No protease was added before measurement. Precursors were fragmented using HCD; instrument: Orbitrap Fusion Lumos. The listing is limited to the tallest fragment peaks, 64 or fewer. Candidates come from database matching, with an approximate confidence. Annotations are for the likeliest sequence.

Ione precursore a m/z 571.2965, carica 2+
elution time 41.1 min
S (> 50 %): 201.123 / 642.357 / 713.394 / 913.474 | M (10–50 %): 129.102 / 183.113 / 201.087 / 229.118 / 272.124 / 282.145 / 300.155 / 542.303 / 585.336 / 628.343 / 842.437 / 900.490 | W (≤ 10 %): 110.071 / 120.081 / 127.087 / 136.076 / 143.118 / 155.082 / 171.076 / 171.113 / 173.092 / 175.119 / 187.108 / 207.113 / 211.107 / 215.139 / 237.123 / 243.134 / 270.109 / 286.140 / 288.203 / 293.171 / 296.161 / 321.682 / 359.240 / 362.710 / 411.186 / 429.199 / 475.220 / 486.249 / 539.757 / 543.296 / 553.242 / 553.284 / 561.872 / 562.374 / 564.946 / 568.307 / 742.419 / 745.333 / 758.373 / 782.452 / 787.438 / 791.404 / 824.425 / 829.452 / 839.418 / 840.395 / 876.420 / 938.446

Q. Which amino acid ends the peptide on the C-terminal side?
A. Arginine, symbol R.

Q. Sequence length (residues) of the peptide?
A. It has 11 residues.

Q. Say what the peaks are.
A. {"127.087": "int(GP-CO)", "143.118": "int(VA-CO)", "155.082": "int(GP)", "171.113": "int(VA)", "173.092": "int(AE-CO)", "175.119": "y1", "201.087": "int(AE)", "201.123": "a2", "211.107": "b2-H2O", "229.118": "b2", "272.124": "int(AEA)", "282.145": "b3-H2O", "288.203": "y2", "293.171": "y5²⁺", "300.155": "b3", "321.682": "y6²⁺", "359.240": "y3", "411.186": "b4-H2O", "429.199": "b4", "568.307": "y5-NH3", "585.336": "y5", "642.357": "y6", "713.394": "y7", "824.425": "y8-H2O", "842.437": "y8", "913.474": "y9"}

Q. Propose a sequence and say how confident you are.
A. EVAEAGPEALR - 0.99
Likely interfering peptide: EIASSLPAAQR, charge 2, m/z 571.81; its peaks: b2 243.134, y5 542.303, y7 742.419, y8 829.452, y9 900.490